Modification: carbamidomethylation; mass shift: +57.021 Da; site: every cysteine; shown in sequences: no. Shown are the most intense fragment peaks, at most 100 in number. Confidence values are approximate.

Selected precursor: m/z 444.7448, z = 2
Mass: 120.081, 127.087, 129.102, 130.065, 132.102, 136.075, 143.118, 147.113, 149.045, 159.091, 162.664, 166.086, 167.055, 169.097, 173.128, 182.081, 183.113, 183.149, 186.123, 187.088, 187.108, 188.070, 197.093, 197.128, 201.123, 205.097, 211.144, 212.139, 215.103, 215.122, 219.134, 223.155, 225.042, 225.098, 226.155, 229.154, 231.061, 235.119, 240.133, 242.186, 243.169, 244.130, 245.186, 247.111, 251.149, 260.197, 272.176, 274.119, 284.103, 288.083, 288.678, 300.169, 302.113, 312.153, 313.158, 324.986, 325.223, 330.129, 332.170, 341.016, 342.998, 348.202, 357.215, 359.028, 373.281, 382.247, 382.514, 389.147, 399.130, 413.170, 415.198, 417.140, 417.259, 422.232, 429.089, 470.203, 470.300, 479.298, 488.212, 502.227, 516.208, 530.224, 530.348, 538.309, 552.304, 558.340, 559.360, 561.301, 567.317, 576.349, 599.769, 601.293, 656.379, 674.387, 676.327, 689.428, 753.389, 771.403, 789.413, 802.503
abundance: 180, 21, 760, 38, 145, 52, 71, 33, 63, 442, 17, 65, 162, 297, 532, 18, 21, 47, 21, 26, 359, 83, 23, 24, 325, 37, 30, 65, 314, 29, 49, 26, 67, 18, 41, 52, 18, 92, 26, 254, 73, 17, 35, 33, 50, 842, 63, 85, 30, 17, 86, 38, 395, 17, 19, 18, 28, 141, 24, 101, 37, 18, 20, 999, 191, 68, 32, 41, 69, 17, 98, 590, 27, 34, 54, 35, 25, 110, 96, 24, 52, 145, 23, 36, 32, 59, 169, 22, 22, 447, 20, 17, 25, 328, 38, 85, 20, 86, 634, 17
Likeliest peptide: VDDWIKL, 99%
Chemical formula: C42H65N9O12
Calculated monoisotopic mass: 887.4753 Da
Mass error: -0.2 ppm
Matched intensity: 42%
Cleavages seen: 6 of 6
Protein: ATP-dependent RNA helicase A (DHX9, Q08211)
Taxon: Homo sapiens
Order not shown by the fragments: none
Assignments: 132.102: y_1, 159.091: imm. W, 187.108: a_2, 197.093: b_2-H2O, 215.103: b_2, 242.186: y_2-H2O, 243.169: y_2-NH3, 260.197: y_2, 330.129: b_3, 373.281: y_3, 415.198: internal-DWI, 417.140: internal-DDW, 488.212: a_4, 516.208: b_4, 530.224: internal-DDWI, 559.360: y_4, 656.379: y_5-H2O, 674.387: y_5, 771.403: y_6-H2O, 789.413: y_6

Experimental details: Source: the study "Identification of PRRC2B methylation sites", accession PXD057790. Organism of origin: Homo sapiens. Experimental condition: strain: HEK 293T; extract: chymotrypsin digest. Protein cleavage by chymotrypsin. Mass spectrometer Q Exactive, fragmentation HCD.